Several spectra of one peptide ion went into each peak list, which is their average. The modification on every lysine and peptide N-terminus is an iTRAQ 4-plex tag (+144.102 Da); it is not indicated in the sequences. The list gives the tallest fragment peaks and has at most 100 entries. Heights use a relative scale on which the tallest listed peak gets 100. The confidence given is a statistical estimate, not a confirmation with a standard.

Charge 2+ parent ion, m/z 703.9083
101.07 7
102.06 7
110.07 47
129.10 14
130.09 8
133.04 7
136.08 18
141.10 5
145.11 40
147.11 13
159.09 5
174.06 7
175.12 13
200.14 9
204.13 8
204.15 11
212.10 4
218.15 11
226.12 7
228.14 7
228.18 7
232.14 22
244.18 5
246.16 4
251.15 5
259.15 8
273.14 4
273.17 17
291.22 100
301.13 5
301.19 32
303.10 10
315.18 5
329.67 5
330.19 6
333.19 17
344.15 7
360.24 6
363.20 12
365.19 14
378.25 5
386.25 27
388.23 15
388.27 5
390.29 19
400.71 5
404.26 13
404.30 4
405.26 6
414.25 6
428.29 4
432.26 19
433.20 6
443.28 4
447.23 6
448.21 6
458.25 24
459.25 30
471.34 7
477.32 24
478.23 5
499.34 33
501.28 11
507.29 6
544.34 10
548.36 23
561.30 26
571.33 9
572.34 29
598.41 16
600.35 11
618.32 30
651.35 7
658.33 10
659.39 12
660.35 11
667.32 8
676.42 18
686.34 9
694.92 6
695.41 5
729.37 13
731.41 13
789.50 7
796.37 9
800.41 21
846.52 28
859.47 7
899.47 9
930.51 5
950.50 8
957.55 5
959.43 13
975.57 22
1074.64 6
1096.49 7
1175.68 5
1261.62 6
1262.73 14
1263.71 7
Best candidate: STVEGIQASVK, probability 99%
Intensity explained: 39%
Cleavages seen: 10 of 10
Order not shown by the fragments: none
Peak annotations: {"Q immonium": 101.07, "E immonium": 102.06, "tag ion": 145.11, "a1": 204.15, "b1": 232.14, "y1": 291.22, "b2-H2O": 315.18, "b2": 333.19, "y2": 390.29, "a3": 404.26, "a3 13C": 405.26, "b3-H2O": 414.25, "b3": 432.26, "y3": 477.32, "y4": 548.36, "b4": 561.30, "b5": 618.32, "y5-NH3": 659.39, "y5": 676.42, "b6": 731.41, "y6": 789.50, "y7": 846.52, "b7": 859.47, "b8": 930.51, "y8-H2O": 957.55, "y8": 975.57, "y9": 1074.64, "y10": 1175.68}

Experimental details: Source organism: Plasmodium falciparum. MS/MS fragmentation: HCD.